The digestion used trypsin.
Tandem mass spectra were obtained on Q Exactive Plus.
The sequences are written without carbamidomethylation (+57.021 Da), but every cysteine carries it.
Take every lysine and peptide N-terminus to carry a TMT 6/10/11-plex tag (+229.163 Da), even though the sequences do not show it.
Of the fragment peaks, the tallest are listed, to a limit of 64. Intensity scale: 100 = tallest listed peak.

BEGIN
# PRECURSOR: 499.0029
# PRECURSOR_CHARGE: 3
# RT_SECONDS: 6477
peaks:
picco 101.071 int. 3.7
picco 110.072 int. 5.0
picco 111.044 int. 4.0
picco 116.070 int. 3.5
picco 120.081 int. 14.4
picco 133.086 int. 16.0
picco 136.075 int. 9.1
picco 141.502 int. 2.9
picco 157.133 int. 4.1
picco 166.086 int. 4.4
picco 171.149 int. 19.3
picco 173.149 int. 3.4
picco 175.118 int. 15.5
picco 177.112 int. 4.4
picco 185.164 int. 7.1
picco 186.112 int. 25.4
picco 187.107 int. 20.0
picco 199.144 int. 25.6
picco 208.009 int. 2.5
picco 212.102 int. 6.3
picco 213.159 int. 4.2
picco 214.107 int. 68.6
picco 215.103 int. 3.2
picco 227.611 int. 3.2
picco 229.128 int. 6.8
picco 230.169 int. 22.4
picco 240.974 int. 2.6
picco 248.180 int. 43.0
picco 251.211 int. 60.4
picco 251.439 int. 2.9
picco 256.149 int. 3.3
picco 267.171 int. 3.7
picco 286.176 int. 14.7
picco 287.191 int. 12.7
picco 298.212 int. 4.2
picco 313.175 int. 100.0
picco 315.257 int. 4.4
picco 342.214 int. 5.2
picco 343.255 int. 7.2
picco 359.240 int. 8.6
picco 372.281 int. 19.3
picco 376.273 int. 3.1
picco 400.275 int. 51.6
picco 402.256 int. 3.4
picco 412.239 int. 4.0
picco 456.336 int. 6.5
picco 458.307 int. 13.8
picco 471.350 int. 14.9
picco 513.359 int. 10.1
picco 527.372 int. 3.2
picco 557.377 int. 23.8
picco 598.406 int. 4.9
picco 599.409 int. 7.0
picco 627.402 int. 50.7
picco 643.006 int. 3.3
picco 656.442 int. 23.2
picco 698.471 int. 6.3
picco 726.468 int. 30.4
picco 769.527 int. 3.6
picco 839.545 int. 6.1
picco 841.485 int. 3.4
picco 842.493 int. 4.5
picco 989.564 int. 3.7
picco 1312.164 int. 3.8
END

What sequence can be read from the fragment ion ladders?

The precursor m/z of 499.0029 at charge 3+ translates to a neutral mass of 1493.987 Da.

y ladder from the C-terminus, baseline water + proton = 19.018:
y1 175.118: +156.100 = R
y3 359.240: +184.122 = a gap that fits A + L/I (order open)
y4 458.307: +99.067 = V
y5 557.377: +99.070 = V
y6 656.442: +99.065 = V
y7 769.527: +113.085 = L/I
Subtract the last y ion from the whole peptide (MH+): 725.47 = residues left unassigned

b ladder from the N-terminus, baseline proton = 1.007:
b1 343.255: +342.248 = L/I with the terminal +229.16
b2 456.336: +113.081 = L/I
b3 513.359: +57.023 = G
b4 627.402: +114.043 = N
b5 726.468: +99.066 = V
b6 839.545: +113.077 = L/I

Combined: LLGNVLVVV[184.122]R. These steps give only the mass of each gap. L = Leu or Ile.

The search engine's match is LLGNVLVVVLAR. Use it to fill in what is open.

LA weighs 184.121, for the gap of 184.122.
Total: 1493.986 Da calculated, 1493.987 Da from the precursor.

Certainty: 0.99
Fragment assignments:
175.12  y1
359.24  y3
458.31  y4
557.38  y5
656.44  y6
769.53  y7
343.26  b1
456.34  b2
513.36  b3
627.40  b4
726.47  b5
839.55  b6
229.13  y2-NH3
342.21  y3-NH3
315.26  a1
599.41  a4
698.47  a5
298.21  internal VVV
230.17  tag ion